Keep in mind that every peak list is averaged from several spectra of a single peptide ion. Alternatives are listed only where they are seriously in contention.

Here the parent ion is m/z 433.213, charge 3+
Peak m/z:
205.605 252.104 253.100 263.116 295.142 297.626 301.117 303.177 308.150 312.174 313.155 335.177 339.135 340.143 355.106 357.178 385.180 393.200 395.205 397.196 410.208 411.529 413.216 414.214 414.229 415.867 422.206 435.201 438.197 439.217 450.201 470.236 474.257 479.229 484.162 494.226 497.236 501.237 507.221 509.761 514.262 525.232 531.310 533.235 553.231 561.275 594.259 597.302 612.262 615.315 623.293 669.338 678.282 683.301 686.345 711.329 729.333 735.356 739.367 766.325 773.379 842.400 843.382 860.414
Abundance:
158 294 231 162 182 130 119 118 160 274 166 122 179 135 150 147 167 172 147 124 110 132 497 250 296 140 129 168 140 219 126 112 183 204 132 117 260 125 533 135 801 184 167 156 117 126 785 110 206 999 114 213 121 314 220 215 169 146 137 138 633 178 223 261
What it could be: {"HNSVSSATTTHR": 0.99}
Modified residues: none
Monoisotopic mass: 1296.6171 Da
Share of listed intensity explained: 60%
Residues the ladder does not order: H1-N2, H11-R12
Fragment ions: [(615.315, "y5"), (514.262, "y4"), (594.259, "b6-H2O"), (773.379, "y7"), (507.221, "b5-H2O"), (413.216, "y3"), (683.301, "b7"), (252.104, "b2"), (312.174, "y2"), (860.414, "y8"), (497.236, "y4-NH3"), (414.214, "y3 isotope"), (843.382, "y8-NH3"), (686.345, "y6"), (612.262, "b6"), (525.232, "b5"), (295.142, "y2-NH3"), (339.135, "b3"), (842.400, "y8-H2O"), (263.116, "b5++"), (308.150, "y5++"), (395.205, "y3-H2O"), (438.197, "b4"), (766.325, "b8-H2O"), (297.626, "b6-H2O++"), (553.231, "b11-H2O++"), (410.208, "a4"), (597.302, "y5-H2O")]

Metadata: The sample is from Zea mays. Fragmentation was done with CID.